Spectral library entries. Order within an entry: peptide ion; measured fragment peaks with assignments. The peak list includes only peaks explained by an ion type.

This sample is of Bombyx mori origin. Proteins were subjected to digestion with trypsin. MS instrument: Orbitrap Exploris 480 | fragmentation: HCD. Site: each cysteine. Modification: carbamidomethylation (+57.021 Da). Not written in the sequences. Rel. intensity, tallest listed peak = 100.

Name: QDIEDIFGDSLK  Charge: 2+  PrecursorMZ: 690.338
[
(147.113, 61.91) "y1"
(183.114, 17.63) "int SL-18"
(201.123, 26.46) "int SL"
(215.139, 14.43) "int IE-28"
(216.098, 26.10) "a2"
(226.083, 57.86) "b2-18"
(227.066, 36.99) "b2-17"
(229.118, 12.74) "int DI"
(242.187, 22.95) "y2-18"
(243.135, 14.42) "int IE"
(244.093, 83.20) "b2"
(260.197, 17.19) "y2"
(320.123, 12.48) "int FGD"
(339.167, 16.39) "b3-18"
(340.151, 35.74) "b3-17"
(347.229, 44.56) "y3"
(357.178, 20.95) "b3"
(358.163, 27.73) "int DIE"
(462.252, 13.57) "y4"
(468.208, 12.94) "b4-18"
(469.194, 11.87) "b4-17"
(519.279, 60.40) "y5"
(583.235, 27.56) "b5-18"
(584.220, 20.87) "b5-17"
(666.347, 100.00) "y6"
(681.335, 30.91) "parent-18(2+)"
(696.324, 18.15) "b6-18"
(779.433, 43.97) "y7"
(894.460, 60.01) "y8"
(1005.491, 17.05) "y9-18"
(1015.437, 13.28) "b9-18"
(1023.502, 64.50) "y9"
(1136.585, 27.91) "y10"
]
Reliability: 99%